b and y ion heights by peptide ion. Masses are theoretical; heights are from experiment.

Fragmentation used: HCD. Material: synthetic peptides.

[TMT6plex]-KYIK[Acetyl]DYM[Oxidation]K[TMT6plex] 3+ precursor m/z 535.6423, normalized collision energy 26
262.159	11	y2²⁺
317.710	1	b3²⁺
343.691	44	y3²⁺
376.276	75	y1
401.204	14	y4²⁺
402.763	28	b4²⁺
460.276	25	b5²⁺
486.257	50	y5²⁺
521.328	100	b2
523.311	91	y2
541.808	17	b6²⁺
542.799	19	y6²⁺
615.326	5	b7²⁺
634.413	97	b3
686.374	48	y3
801.401	76	y4
804.518	22	b4
919.545	24	b5
971.507	12	y5
1082.608	2	b6

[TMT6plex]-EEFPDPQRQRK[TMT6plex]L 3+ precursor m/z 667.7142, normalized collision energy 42
359.213	15	b1
465.314	1	y5²⁺
488.255	28	b2
489.360	6	y2
577.870	100	y7²⁺
635.324	16	b3
732.377	2	b4
757.444	2	y10²⁺
773.519	2	y4
847.404	40	b5

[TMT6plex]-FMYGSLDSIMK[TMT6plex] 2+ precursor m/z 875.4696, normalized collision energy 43
376.276	59	y1
377.239	100	b1
507.316	34	y2
508.279	46	b2
620.400	8	y3
671.342	14	b3
707.432	18	y4
728.364	12	b4
815.396	12	b5
822.459	6	y5
928.480	3	b6
935.543	2	y6
1043.507	13	b7
1079.597	3	y8
1130.539	6	b8

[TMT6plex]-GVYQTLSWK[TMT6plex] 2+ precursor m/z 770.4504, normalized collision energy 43
287.192	85	b1
376.276	76	y1
386.260	100	b2
549.323	58	b3
562.355	46	y2
649.387	63	y3
677.382	72	b4
762.471	27	y4
778.430	45	b5
863.519	43	y5
891.514	27	b6
978.546	21	b7
991.577	10	y6
1154.641	9	y7

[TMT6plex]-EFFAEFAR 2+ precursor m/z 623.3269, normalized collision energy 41
175.119	100	y1
246.156	10	y2
359.213	51	b1
393.224	43	y3
506.281	39	b2
522.267	6	y4
593.304	11	y5
653.350	53	b3
724.387	54	b4
740.373	13	y6
853.429	68	b5
887.441	29	y7
1000.498	8	b6

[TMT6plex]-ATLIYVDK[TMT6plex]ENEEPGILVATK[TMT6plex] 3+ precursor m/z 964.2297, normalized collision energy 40
301.207	52	b1
376.276	82	y1
402.255	74	b2
477.323	47	y2
514.339	6	y8²⁺
515.339	100	b3
548.361	78	y3
628.423	83	b4
647.429	37	y4
681.924	9	b8²⁺
746.445	16	b9²⁺
760.513	35	y5
791.486	49	b5
803.466	21	b10²⁺
867.988	25	b11²⁺
873.597	5	y6
890.555	22	b6
930.619	6	y7
932.509	46	b12²⁺
943.554	15	y13²⁺
981.035	7	b13²⁺
1005.582	39	b7
1009.546	29	b14²⁺
1027.671	64	y8
1050.601	7	y15²⁺
1066.088	11	b15²⁺
1122.630	6	b16²⁺
1132.133	7	y16²⁺
1156.714	8	y9
1399.799	5	y11

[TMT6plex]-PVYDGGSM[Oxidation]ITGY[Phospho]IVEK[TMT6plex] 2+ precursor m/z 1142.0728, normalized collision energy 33
327.223	2	b1
376.276	66	y1
426.291	37	b2
505.318	33	y2
589.355	18	b3
604.387	24	y3
704.382	100	b4
717.471	10	y4
761.403	8	b5
818.425	9	b6
905.457	10	b7
960.500	4	y5
1017.522	16	y6
1052.492	8	b8
1118.570	18	y7
1165.576	8	b9
1231.654	7	y8
1266.624	4	b10
1579.764	11	y12
1679.759	4	b13

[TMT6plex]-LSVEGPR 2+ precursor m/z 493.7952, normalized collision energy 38
175.119	32	y1
272.172	17	y2
329.193	100	y3
343.254	22	b1
430.286	30	b2
458.236	4	y4
529.355	29	b3
557.304	5	y5
644.336	22	y6
658.397	50	b4
715.419	26	b5

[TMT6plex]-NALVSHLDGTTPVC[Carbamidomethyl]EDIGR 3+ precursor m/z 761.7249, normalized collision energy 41
175.119	38	y1
232.140	8	y2
344.213	18	b1
345.224	63	y3
415.250	55	b2
426.250	17	b6²⁺
460.251	10	y4
482.793	2	b7²⁺
528.334	87	b3
540.306	17	b8²⁺
568.817	6	b9²⁺
589.294	6	y5
627.403	81	b4
714.435	100	b5
749.325	13	y6
848.393	7	y7
851.494	5	b6
945.446	40	y8
1046.494	7	y9
1147.541	5	y10
1204.563	18	y11
1319.590	11	y12
1432.674	6	y13

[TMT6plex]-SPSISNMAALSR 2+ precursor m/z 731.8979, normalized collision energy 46
175.119	100	y1
262.151	16	y2
317.202	73	b1
375.235	10	y3
446.272	15	y4
501.287	55	b3
517.309	14	y5
614.371	32	b4
648.350	12	y6
701.403	26	b5
762.393	6	y7
815.446	80	b6
849.425	22	y8
946.487	16	b7
962.509	9	y9
1017.524	10	b8
1049.541	12	y10
1146.594	20	y11

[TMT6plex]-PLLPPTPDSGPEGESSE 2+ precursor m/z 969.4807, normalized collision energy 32
148.060	3	y1
235.092	4	y2
322.124	3	y3
440.307	30	b2
553.391	100	b3
650.444	3	b4
734.284	4	y7
791.305	2	y8
848.544	17	b6
1060.624	3	b8
1090.417	6	y11
1147.656	2	b9
1204.677	4	b10
1385.570	11	y14
1430.773	1	b12

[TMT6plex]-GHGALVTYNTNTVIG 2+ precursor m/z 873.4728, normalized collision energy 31
189.123	7	y2
287.192	8	b1
424.251	49	b2
433.258	31	b7²⁺
552.309	14	b4
571.811	45	b9²⁺
622.335	33	b10²⁺
665.393	49	b5
679.357	16	b11²⁺
729.881	27	b12²⁺
730.381	36	y14²⁺
764.462	100	b6
865.509	52	b7
1028.573	27	b8
1142.616	28	b9

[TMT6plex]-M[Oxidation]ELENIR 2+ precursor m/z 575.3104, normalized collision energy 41
175.119	100	y1
288.203	16	y2
377.206	3	b1
402.246	41	y3
506.248	12	b2
531.289	9	y4
619.332	6	b3
644.373	34	y5
748.375	9	b4
773.415	41	y6
862.418	6	b5

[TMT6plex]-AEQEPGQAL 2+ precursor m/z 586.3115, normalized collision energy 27
132.102	6	y1
203.139	20	y2
331.198	1	y3
485.272	22	y5
558.308	11	b3
687.351	100	b4
784.404	1	b5
841.425	11	b6
969.484	19	b7
1040.521	3	b8